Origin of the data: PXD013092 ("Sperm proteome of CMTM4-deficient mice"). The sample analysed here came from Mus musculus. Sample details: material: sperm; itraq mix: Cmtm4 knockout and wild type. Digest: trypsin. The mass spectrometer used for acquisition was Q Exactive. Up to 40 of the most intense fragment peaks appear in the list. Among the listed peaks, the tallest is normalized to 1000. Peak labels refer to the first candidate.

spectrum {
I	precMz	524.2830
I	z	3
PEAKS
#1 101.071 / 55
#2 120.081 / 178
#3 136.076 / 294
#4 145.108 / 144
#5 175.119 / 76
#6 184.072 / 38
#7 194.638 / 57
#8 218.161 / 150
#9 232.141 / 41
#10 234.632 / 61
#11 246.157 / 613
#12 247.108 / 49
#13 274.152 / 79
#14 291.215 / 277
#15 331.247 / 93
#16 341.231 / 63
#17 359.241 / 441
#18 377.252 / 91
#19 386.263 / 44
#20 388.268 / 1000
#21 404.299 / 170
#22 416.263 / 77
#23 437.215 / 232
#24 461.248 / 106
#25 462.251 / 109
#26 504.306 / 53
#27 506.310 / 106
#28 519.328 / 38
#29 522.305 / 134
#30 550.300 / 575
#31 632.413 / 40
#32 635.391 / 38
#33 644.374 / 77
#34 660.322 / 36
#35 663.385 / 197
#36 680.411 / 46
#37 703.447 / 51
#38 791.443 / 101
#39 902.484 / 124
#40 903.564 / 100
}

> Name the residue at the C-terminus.
K, lysine.

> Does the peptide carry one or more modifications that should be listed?
Yes, this peptide carries an iTRAQ 4-plex tag on the N-terminus and an iTRAQ 4-plex tag on K10.

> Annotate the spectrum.
291.22,y1
388.27,y2
194.64,y2^2
274.15,b1
437.22,b2
550.30,b3
663.39,b4
791.44,b5
246.16,a1
522.31,a3
635.39,a4
101.07,imm(Q)
136.08,imm(Y)
145.11,tag ion

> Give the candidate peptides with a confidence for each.
[iTRAQ4plex]-EYLLQYNDPK[iTRAQ4plex]
Certainty: very high, 99%

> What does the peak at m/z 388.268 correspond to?
m/z 388.268 is due to y2, that is, the last 2 residues (PK), charge 1+.

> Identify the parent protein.
NADH dehydrogenase [ubiquinone] 1 beta subcomplex subunit 4 (Ndufb4, Q9CQC7), residues 46 to 55.

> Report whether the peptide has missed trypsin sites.
Zero missed sites.